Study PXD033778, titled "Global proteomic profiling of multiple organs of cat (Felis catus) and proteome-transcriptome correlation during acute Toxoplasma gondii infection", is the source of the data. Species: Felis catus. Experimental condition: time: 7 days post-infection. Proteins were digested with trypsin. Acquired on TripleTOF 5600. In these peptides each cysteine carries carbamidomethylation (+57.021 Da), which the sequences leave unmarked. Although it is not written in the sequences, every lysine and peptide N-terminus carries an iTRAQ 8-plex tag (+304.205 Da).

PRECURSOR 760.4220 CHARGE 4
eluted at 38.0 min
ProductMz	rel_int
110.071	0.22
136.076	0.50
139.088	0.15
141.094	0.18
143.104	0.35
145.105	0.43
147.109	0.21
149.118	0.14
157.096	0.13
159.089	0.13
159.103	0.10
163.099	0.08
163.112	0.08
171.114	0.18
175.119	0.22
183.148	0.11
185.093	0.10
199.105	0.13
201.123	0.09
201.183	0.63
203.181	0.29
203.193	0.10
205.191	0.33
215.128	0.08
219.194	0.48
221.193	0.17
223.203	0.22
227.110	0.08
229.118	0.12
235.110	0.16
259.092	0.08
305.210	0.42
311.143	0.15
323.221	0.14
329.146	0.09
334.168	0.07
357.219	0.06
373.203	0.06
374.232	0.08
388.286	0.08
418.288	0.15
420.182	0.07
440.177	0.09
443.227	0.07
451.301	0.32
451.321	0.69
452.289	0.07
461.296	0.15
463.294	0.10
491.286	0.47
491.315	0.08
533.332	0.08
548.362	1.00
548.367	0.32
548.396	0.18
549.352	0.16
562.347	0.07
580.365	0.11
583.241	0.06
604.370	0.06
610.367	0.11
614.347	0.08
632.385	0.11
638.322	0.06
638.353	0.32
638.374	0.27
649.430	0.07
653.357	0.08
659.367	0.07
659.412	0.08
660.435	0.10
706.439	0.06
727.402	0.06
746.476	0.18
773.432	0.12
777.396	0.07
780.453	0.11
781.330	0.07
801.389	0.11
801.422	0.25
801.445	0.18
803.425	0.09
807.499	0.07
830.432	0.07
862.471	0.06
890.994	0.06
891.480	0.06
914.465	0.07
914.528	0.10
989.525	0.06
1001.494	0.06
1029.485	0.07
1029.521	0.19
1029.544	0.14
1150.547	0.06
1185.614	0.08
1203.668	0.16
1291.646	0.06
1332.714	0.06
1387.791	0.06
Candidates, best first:
* WFYIDFGGLKPSGSEPTPK (0.99)
Modifications: only the fixed ones | Bonds covered: 10 of 18 | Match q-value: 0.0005 | Protein's organism: Felis catus | Precursor neutral mass: 3037.659 Da
Marked peaks: {"y1": 451.32, "Y immonium": 136.08, "b1": 491.29, "b2": 638.35, "y2": 548.37, "b3": 801.42, "y4": 746.48, "y9": 1203.67, "b5": 1029.54, "W immonium": 159.09, "a3": 773.43, "y3-17": 632.39, "a2": 610.37, "a1": 463.29, "internal GGLK": 660.44, "b4": 914.53, "internal PSGS": 329.15, "y3": 649.43}